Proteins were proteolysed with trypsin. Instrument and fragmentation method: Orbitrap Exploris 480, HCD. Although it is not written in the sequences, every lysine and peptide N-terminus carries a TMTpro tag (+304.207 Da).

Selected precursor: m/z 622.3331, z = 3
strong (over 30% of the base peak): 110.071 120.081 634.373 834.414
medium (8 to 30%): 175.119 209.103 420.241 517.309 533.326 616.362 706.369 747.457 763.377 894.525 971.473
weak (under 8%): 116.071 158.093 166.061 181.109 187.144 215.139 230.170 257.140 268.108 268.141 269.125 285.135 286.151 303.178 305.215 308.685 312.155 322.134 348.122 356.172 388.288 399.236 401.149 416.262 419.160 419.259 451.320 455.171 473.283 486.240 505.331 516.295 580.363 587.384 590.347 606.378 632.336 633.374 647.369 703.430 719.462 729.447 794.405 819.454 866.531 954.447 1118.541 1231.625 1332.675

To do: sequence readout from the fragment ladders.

The 3+ precursor at m/z 622.3331 corresponds to a neutral mass of 1863.977 Da.

We read the y series from the C-terminus, starting from water plus a proton (19.018):
y1 175.119: +156.101 = R
y2 303.178: +128.059 = Q
y3 416.262: +113.084 = L/I
y4 517.309: +101.047 = T
y5 632.336: +115.027 = D
y6 763.377: +131.041 = M
y7 834.414: +71.037 = A
y8 971.473: +137.059 = H
y9 1118.541: +147.068 = F
y10 1231.625: +113.084 = L/I
y11 1332.675: +101.050 = T
Remaining mass between the last y ion and MH+: 532.31 = maybe D + L/I, or E + V, or M + P, or N + N, after taking off the terminal +304.21; order not shown

The b series is read from the N-terminus and starts from a proton (1.007):
b1 420.241: +419.234 = D with the terminal +304.21
b2 533.326: +113.085 = L/I
b3 634.373: +101.047 = T
b4 747.457: +113.084 = L/I
b5 894.525: +147.068 = F

For the matched peptide, DITLFHAMDTLQR, the calculated mass is 1863.984 Da. These steps cannot tell L from I.

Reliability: 99%
Peaks accounted for: immonium H = 110.071, immonium F = 120.081, y1-NH3 = 158.093, y1 = 175.119, int(HA-CO) = 181.109, int(IT-CO) = 187.144, int(HA) = 209.103, int(IT) = 215.139, int(FH-CO) = 257.140, int(FH) = 285.135, y2-NH3 = 286.151, y2 = 303.178, tag ion = 305.215, int(MDT) = 348.122, int(FHA) = 356.172, y3-NH3 = 399.236, y3 = 416.262, int(AMDT) = 419.160, b1 = 420.241, int(HAMD) = 455.171, y8++ = 486.240, a2 = 505.331, b6++ = 516.295, y4 = 517.309, b2 = 533.326, a3 = 606.378, b3-H2O = 616.362, y5 = 632.336, b3 = 634.373, a4 = 719.462, b4-H2O = 729.447, b4 = 747.457, y6 = 763.377, y7 = 834.414, a5 = 866.531, b5 = 894.525, y8-NH3 = 954.447, y8 = 971.473, y9 = 1118.541, y10 = 1231.625, y11 = 1332.675